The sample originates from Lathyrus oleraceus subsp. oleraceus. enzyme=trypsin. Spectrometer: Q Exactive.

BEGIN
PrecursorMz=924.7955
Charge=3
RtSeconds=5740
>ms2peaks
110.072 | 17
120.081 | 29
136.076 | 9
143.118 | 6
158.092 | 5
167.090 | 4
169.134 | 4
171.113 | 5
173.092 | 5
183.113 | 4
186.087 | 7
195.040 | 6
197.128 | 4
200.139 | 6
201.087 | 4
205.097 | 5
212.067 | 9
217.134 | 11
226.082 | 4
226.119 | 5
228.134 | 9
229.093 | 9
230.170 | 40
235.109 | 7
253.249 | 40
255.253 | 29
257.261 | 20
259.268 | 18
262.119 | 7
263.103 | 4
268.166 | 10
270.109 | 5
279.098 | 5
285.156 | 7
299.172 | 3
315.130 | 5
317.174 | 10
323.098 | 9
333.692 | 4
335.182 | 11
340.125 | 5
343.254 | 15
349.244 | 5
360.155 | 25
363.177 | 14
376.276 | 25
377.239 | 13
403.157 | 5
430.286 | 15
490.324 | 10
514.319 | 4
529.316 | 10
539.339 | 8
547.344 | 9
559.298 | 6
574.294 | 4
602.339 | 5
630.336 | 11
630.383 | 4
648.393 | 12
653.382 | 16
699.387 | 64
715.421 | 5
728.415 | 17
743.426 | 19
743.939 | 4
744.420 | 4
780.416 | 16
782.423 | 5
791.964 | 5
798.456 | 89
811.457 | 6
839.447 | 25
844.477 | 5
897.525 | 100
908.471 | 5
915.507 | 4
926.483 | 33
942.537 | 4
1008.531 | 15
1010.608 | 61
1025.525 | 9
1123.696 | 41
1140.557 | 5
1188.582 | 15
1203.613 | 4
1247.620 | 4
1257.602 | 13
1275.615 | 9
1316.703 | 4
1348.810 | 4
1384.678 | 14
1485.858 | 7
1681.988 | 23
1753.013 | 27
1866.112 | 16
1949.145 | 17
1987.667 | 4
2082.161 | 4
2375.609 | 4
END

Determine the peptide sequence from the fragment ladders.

Precursor: m/z 924.7955; charge: 3+; neutral mass: 2771.365 Da.

Reading from the C-terminal end, the y series starts at water plus a proton (19.018):
y1 376.276: +357.258 = K(+229.16)
y2 539.339: +163.063 = Y
y3 653.382: +114.043 = N
y4 782.423: +129.041 = E
y5 839.447: +57.024 = G
y6 1025.525: +186.078 = W
y7 1140.557: +115.032 = D
y9 1384.678: +244.121 = a gap that fits F + P, or L/I + M (order open)
Taking the last y ion from MH+ leaves 1387.69 = a gap (residues unknown)

b series from the N-terminal end, starting value H+ (1.007):
b1 377.239: +376.232 = F with the terminal +229.16
b2 490.324: +113.085 = L/I
b3 547.344: +57.020 = G
b4 648.393: +101.049 = T
b5 811.457: +163.064 = Y
b6 926.483: +115.026 = D
b8 1188.582: +262.099 = a gap that fits D + F, or M + M (order open)
b9 1275.615: +87.033 = S

From b 1275.615, y 1384.678 and the neutral mass: 113.09 = L/I

Reading, N- to C-terminus: [TMT6plex]-FLGTYD[gap 262.099]SL[gap 244.121]DWGENYK[TMT6plex] (unresolved stretches are given as masses). Leu and Ile weigh the same, so both are written L.

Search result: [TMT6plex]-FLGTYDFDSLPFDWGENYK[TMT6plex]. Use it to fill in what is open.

262.099: FD, 262.095 by calculation
244.121: PF, 244.121 by calculation
Whole peptide: calculated 2771.352 Da, measured 2771.365.

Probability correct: 99%
Annotation: 376.276 -> y1, 539.339 -> y2, 653.382 -> y3, 782.423 -> y4, 839.447 -> y5, 1025.525 -> y6, 1140.557 -> y7, 1384.678 -> y9, 377.239 -> b1, 490.324 -> b2, 547.344 -> b3, 648.393 -> b4, 811.457 -> b5, 926.483 -> b6, 1188.582 -> b8, 1275.615 -> b9, 630.383 -> b4-H2O, 908.471 -> b6-H2O, 1257.602 -> b9-H2O, 349.244 -> a1, 1247.620 -> a9, 360.155 -> internal PFD, 120.081 -> immonium F, 136.076 -> immonium Y, 230.170 -> intact tag